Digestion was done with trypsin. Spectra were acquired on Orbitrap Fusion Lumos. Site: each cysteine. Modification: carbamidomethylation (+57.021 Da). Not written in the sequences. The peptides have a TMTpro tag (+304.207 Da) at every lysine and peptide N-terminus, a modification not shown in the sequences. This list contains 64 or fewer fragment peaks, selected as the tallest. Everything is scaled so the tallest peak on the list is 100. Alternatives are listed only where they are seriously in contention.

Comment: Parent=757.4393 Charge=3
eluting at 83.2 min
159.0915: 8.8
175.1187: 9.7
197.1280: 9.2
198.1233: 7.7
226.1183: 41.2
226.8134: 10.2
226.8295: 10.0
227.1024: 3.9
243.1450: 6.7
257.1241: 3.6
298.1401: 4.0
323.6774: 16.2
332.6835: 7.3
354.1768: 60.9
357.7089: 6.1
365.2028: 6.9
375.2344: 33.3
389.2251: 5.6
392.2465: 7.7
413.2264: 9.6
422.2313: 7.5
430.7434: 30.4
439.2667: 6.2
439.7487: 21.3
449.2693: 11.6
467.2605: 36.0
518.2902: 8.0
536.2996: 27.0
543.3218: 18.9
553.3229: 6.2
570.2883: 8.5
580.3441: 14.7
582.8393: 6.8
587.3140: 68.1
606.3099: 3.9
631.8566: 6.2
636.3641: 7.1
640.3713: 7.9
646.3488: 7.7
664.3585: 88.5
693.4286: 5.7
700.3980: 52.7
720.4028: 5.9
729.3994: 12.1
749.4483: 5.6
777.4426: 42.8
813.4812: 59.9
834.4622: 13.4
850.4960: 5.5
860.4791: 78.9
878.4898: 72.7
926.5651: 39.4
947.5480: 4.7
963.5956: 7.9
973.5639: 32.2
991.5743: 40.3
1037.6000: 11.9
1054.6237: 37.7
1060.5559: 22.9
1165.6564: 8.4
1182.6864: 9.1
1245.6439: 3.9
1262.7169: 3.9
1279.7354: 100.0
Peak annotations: 175.1187 is y1, 198.1233 is int PQ-28, 226.1183 is int PQ, 257.1241 is int QQ, 354.1768 is int PQQ, 375.2344 is y3, 392.2465 is b1, 449.2693 is b2, 467.2605 is int IPQQ, 518.2902 is b3-18, 536.2996 is b3, 570.2883 is y5-17, 580.3441 is int PQQLI, 582.8393 is y10-18^2, 587.3140 is y5, 631.8566 is y11-17^2, 636.3641 is a4, 640.3713 is y11^2, 646.3488 is b4-18, 664.3585 is b4, 693.4286 is int PQQLIL, 700.3980 is y6, 749.4483 is a5, 777.4426 is b5, 813.4812 is y7, 850.4960 is a6, 860.4791 is b6-18, 878.4898 is b6, 926.5651 is y8, 973.5639 is b7-18, 991.5743 is b7, 1037.6000 is y9-17, 1054.6237 is y9, 1165.6564 is y10-17, 1182.6864 is y10, 1262.7169 is y11-17, 1279.7354 is y11
Top candidate: SGSQLTIPQQLILPDTVR - near certain, 99%
Modifications: only the fixed ones
Calculated monoisotopic mass: 2269.2966 Da
Precursor error: -0.2 ppm
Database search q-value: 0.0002
Order not shown by the fragments: P14-D15, T16-V17